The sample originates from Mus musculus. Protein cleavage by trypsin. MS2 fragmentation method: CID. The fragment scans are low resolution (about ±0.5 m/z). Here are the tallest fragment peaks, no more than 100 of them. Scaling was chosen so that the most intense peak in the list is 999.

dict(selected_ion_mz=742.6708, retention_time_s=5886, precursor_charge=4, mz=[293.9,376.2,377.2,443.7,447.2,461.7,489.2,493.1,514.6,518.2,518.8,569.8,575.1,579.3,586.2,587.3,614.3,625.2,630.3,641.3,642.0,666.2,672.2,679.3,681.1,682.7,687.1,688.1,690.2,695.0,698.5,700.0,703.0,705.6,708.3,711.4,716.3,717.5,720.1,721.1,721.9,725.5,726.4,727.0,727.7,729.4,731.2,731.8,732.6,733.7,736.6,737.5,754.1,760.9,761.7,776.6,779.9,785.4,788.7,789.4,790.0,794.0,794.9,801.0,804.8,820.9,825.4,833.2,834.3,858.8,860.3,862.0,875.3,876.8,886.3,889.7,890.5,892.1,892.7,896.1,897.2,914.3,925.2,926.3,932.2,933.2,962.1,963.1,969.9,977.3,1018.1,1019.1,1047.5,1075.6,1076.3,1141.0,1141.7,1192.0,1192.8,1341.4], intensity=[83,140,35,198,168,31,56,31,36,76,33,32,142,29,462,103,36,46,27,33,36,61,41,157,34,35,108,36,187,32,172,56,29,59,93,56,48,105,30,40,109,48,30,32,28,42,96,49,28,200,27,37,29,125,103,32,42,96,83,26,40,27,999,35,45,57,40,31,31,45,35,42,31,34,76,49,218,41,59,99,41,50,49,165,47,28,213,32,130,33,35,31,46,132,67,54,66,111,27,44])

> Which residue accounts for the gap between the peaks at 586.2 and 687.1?
Between the peaks lies a gap of 100.9, matching threonine (T), for which the residue mass is 101.0.

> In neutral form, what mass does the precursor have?
It is 2966.654 Da, since (m/z − 1.00728) × 4 gives that value.

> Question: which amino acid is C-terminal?
Lysine, K.

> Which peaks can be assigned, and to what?
293.9  y3(2+)
376.2  y1
377.2  y1 M+1
489.2  y2
575.1  b8(2+)
586.2  y3
587.3  y3 M+1
679.3  b4-17
687.1  y4
688.1  y4 M+1
875.3  y6
962.1  b15(2+)
1075.6  b18(2+)
1192.0  b20(2+)

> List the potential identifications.
(+229.16)-RPNVLLLLTDDQDAELGGMTPLK(+229.16)
Match probability: 0.99

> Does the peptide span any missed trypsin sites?
None were missed.